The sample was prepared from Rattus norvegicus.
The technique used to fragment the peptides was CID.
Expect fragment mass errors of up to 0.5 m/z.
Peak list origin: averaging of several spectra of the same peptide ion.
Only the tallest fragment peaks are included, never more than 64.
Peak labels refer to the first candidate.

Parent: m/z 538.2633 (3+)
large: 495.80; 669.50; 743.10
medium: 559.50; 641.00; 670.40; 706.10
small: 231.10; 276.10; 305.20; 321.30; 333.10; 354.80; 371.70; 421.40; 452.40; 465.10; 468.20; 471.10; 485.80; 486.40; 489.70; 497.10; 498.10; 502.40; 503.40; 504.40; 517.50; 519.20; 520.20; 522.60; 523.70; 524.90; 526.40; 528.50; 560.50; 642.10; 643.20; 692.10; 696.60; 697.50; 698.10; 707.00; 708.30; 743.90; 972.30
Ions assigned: 504.40 y4 | 321.30 y5²⁺ | 421.40 y7²⁺ | 485.80 y8²⁺ | 559.50 y9²⁺ | 641.00 y10²⁺ | 743.10 y12²⁺ | 495.80 y12³⁺ | 333.10 b4 | 669.50 y11²⁺ or b12²⁺
Possible sequences:
* GAFGYFEVTHDITR 99%
Matched intensity: 80%; Backbone bonds with an ion: 7 of 13; From protein: Catalase (Cat, P04762); Organism: Rattus norvegicus; Order taken from the database: G1-A2, F3-G4, V8-T9, D11-R14